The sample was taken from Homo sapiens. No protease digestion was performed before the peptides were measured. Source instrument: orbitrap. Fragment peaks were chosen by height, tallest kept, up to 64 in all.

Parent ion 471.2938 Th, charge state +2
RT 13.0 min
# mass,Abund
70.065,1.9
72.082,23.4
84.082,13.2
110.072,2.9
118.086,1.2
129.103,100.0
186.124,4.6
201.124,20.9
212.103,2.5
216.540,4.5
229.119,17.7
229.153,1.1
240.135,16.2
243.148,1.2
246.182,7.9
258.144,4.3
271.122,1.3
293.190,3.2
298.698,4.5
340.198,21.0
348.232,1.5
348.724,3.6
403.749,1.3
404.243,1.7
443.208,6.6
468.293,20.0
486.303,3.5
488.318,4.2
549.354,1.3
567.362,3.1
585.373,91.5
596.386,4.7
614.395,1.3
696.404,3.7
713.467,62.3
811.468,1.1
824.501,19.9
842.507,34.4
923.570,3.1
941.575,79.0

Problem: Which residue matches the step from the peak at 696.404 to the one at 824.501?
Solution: The distance between the peaks is 128.097, which fits the residue mass of lysine (K), 128.095.

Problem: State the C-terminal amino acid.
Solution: V = valine.

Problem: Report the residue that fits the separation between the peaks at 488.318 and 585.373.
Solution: The step is 97.055; proline (P) has residue mass 97.053 and matches it.

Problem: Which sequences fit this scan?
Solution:
1. VEKPGGKKV, almost certain, 99%

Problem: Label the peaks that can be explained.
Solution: immonium P 70.065 | immonium V 72.082 | immonium K-17 84.082 | y1 118.086 | internal GK 186.124 | a2 201.124 | internal PGG 212.103 | b2 229.119 | y2-17 229.153 | internal EK-18 240.135 | internal GGK 243.148 | y2 246.182 | internal EK 258.144 | y6^2 293.190 | internal KPGG 340.198 | y7-17^2 348.724 | b8-18^2 403.749 | b8-17^2 404.243 | internal PGGKK 468.293 | y5 488.318 | y6 585.373 | b7 696.404 | y7 713.467 | b8 824.501 | y8 842.507 | prec 941.575

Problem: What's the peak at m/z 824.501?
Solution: At m/z 824.501 the ion is b8, which denotes the first 8 residues (VEKPGGKK), charge 1+.

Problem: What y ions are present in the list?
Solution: y1, y2, y5, y6, y7 and y8.